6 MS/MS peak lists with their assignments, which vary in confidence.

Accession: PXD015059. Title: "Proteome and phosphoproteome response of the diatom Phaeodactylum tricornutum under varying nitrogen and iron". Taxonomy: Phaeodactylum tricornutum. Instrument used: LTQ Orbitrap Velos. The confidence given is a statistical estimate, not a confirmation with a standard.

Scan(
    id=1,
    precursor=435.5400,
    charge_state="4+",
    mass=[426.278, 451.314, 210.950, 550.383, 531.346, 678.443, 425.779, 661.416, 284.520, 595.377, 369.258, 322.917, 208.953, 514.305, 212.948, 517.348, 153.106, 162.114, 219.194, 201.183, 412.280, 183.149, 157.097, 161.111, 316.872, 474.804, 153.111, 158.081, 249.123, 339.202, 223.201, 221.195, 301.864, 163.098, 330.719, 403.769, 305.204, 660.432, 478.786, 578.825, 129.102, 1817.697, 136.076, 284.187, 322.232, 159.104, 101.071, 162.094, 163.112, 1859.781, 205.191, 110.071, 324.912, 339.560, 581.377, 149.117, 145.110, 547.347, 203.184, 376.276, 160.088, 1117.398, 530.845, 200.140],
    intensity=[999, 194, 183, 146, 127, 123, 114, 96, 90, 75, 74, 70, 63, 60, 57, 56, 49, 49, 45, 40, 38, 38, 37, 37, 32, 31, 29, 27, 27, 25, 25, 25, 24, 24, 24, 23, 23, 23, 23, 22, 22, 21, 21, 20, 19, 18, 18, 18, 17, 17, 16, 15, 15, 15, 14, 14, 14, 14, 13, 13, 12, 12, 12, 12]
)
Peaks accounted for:
mz,ion
451.314,y1
550.383,y2
678.443,y3
369.258,b1 2+
426.278,b2 2+
474.804,b3 2+
531.346,b4 2+
595.377,b5 2+
660.432,y3-H2O
661.416,y3-NH3
339.202,internal-PLQ
101.071,immonium Q
ID: (+304.21)-K(+304.21)NPLQVK(+304.21)
Confidence: 0.99
Modified residues: an iTRAQ 8-plex tag on the N-terminus, an iTRAQ 8-plex tag on K1 and an iTRAQ 8-plex tag on K7
Formula: C58[13C]21H139N20[15N]3O19
Theoretical neutral mass: 1738.1233 Da
Stretches of unproven order: none

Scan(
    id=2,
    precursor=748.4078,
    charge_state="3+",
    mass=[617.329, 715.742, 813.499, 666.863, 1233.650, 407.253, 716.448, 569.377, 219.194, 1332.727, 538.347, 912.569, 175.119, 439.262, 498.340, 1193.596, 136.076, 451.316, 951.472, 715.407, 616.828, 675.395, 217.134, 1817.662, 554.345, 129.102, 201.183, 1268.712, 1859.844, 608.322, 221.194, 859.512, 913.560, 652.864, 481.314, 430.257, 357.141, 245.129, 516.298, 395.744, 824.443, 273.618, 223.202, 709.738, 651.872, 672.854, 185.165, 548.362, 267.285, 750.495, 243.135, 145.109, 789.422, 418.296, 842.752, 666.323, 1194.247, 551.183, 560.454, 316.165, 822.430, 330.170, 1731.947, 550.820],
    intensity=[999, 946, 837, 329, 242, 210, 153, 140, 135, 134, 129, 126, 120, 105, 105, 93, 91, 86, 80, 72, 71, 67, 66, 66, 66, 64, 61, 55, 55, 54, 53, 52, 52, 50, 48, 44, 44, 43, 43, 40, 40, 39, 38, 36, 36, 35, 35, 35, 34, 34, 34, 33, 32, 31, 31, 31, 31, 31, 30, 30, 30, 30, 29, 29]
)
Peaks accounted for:
mz,ion
175.119,y1
498.340,y4
569.377,y5
716.448,y6
813.499,y7
407.253,y7 2+
912.569,y8
1268.712,y12
666.323,b9 2+
481.314,y4-NH3
395.744,b4-H2O 2+
439.262,b5-H3PO4 2+
516.298,b7-H3PO4 2+
1233.650,b9-H3PO4
617.329,b9-H3PO4 2+
1332.727,b10-H3PO4
666.863,b10-H3PO4 2+
824.443,b13-H3PO4 2+
715.742,p-H3PO4 3+
217.134,internal-PF-CO
245.129,internal-PF
316.165,internal-PFA
357.141,internal-PGSD
913.560,y8 13C
ID: (+304.21)-SRIFS(+79.97)PGSDVPFAPLLR
Confidence: 0.80
Could also be: (+304.21)-S(+79.97)RIFSPGSDVPFAPLLR, 0.15
The site of the modification is ambiguous.

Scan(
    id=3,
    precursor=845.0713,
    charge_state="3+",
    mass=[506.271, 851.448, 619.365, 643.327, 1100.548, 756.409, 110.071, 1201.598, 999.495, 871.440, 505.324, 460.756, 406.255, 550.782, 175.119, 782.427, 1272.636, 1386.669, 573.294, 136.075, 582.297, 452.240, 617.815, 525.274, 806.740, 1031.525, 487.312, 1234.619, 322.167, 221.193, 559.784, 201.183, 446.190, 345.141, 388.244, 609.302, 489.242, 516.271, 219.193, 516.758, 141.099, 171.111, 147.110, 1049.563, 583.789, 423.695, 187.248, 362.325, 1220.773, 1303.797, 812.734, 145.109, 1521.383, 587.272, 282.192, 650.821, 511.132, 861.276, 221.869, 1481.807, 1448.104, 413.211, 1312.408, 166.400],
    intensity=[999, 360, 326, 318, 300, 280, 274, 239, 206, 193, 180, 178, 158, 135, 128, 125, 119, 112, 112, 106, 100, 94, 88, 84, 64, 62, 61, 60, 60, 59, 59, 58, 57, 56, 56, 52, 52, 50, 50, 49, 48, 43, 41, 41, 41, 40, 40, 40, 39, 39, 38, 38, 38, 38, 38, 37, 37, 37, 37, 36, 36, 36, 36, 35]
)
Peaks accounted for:
mz,ion
175.119,y1
506.271,y4
643.327,y5
322.167,y5 2+
756.409,y6
871.440,y7
999.495,y8
1100.548,y9
550.782,y9 2+
1201.598,y10
1272.636,y11
1386.669,y12
406.255,b1
505.324,b2
619.365,b3
782.427,b4
489.242,y4-NH3
487.312,b2-H2O
851.448,b5-H3PO4
1049.563,b7-H3PO4
1234.619,b9-H3PO4
345.141,internal-TQD
446.190,internal-TTQD
110.071,immonium H
136.075,immonium Y
ID: (+304.21)-TVNYS(+79.97)PTNATTQDLHPYAR
Confidence: 0.95
Modified residues: an iTRAQ 8-plex tag on the N-terminus and phosphorylation on S5
Formula: C100[13C]7H166N30[15N]O38P
Theoretical neutral mass: 2532.1953 Da
Stretches of unproven order: S5-T7, P16-A18

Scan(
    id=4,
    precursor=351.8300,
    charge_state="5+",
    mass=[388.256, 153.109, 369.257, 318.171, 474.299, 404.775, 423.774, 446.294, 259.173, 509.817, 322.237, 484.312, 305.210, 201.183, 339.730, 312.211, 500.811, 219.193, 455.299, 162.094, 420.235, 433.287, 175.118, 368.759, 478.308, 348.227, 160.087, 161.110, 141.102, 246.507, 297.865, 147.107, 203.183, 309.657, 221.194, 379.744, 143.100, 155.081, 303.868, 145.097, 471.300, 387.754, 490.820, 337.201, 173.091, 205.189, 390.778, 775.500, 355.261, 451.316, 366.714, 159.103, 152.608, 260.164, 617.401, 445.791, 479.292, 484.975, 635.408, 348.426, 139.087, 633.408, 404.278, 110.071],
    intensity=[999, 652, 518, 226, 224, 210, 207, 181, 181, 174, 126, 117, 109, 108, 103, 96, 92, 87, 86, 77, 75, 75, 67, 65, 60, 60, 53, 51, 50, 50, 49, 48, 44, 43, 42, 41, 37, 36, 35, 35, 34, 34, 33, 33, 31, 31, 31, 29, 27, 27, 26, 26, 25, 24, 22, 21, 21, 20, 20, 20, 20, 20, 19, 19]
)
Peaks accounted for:
mz,ion
175.118,y1
339.730,y3 2+
775.500,y4
388.256,y4 2+
259.173,y4 3+
423.774,y5 2+
474.299,y6 2+
509.817,y7 2+
369.257,b1 2+
404.775,b2 2+
455.299,b3 2+
490.820,b4 2+
379.744,y4-NH3 2+
500.811,y7-H2O 2+
446.294,b3-H2O 2+
348.227,p-H2O 5+
348.426,p-NH3 5+
145.097,internal-AT-CO
155.081,internal-AT-H2O
173.091,internal-AT
305.210,intact tag
ID: (+304.21)-K(+304.21)ATAPAK(+304.21)R
Confidence: 0.98
Modified residues: an iTRAQ 8-plex tag on the N-terminus, an iTRAQ 8-plex tag on K1 and an iTRAQ 8-plex tag on K7
Formula: C57[13C]21H139N22[15N]3O19
Theoretical neutral mass: 1754.1295 Da
Stretches of unproven order: A6-K7

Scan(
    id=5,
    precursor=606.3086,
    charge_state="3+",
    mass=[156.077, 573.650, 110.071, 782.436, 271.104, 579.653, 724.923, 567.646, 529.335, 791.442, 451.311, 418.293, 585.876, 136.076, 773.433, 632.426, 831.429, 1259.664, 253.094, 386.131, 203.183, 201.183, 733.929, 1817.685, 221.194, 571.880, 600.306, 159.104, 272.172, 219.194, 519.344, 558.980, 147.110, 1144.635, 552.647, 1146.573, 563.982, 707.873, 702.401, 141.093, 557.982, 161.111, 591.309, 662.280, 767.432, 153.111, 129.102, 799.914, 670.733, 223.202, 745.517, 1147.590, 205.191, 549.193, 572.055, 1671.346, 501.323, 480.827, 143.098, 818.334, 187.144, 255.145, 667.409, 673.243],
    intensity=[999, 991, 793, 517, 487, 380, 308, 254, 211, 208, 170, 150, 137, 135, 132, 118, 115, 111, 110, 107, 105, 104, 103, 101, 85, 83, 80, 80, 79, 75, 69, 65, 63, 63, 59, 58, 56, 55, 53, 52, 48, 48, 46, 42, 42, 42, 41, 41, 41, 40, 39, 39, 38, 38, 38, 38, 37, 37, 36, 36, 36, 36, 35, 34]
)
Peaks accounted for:
mz,ion
156.077,y1
271.104,y2
386.131,y3
549.193,y4
662.280,y5
418.293,b1
519.344,b2
632.426,b3
745.517,b4
451.311,b5 2+
831.429,b11 2+
253.094,y2-H2O
818.334,y7-H3PO4
529.335,b7-H3PO4 2+
585.876,b8-H3PO4 2+
667.409,b9-H3PO4 2+
724.923,b10-H3PO4 2+
782.436,b11-H3PO4 2+
573.650,p-H3PO4 3+
600.306,p-H2O 3+
110.071,immonium H
136.076,immonium Y
ID: (+304.21)-LTIIRSS(+79.97)LYDDH
Confidence: 0.70
Could also be: (+304.21)-LTIIRS(+79.97)SLYDDH, 0.30
The site of the modification is ambiguous.

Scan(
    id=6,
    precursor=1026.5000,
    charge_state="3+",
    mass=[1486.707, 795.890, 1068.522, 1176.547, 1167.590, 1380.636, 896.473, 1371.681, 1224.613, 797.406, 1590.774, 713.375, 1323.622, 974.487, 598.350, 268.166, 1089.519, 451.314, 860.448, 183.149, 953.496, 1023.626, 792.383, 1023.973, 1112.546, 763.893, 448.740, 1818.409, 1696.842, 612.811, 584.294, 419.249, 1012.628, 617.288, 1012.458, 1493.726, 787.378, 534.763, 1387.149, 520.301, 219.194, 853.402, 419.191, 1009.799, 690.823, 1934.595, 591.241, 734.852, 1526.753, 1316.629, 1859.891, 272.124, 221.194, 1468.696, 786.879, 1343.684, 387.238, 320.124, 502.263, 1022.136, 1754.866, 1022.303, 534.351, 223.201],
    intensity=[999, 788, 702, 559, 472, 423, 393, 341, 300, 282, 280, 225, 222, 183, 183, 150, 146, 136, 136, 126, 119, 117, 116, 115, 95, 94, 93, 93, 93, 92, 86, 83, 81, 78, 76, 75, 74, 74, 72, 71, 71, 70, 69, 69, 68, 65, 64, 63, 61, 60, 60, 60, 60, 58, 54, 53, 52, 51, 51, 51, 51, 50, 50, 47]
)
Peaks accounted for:
mz,ion
451.314,y1
598.350,y2
713.375,y3
860.448,y4
974.487,y5
1089.519,y6
1176.547,y7
1323.622,y8
1380.636,y9
690.823,y9 2+
1493.726,y10
1590.774,y11
795.890,y11 2+
853.402,y12 2+
520.301,b2
797.406,b5
896.473,b6
953.496,b7
1068.522,b8
1167.590,b9
1224.613,b10
1371.681,b11
1486.707,b12
1696.842,b14
534.351,y2-CH4SO
1112.546,y7-CH4SO
1316.629,y9-CH4SO
763.893,y11-CH4SO 2+
786.879,y11-H2O 2+
787.378,y11-NH3 2+
1468.696,b12-H2O
1343.684,a11
268.166,internal-PLG
272.124,internal-VGD
320.124,internal-GFD
419.191,internal-DVGF
502.263,internal-PLGFS
617.288,internal-PLGFSD
ID: (+304.21)-NTGGYVGDVGFDPLGFSDNFDM(+15.99)K(+304.21) via the M+1 peak
Confidence: 0.99
Modified residues: an iTRAQ 8-plex tag on the N-terminus, oxidation on M22 and an iTRAQ 8-plex tag on K23
Formula: C123[13C]14H202N32[15N]2O44S
Theoretical neutral mass: 3075.4745 Da
Stretches of unproven order: N1-T2, G3-Y5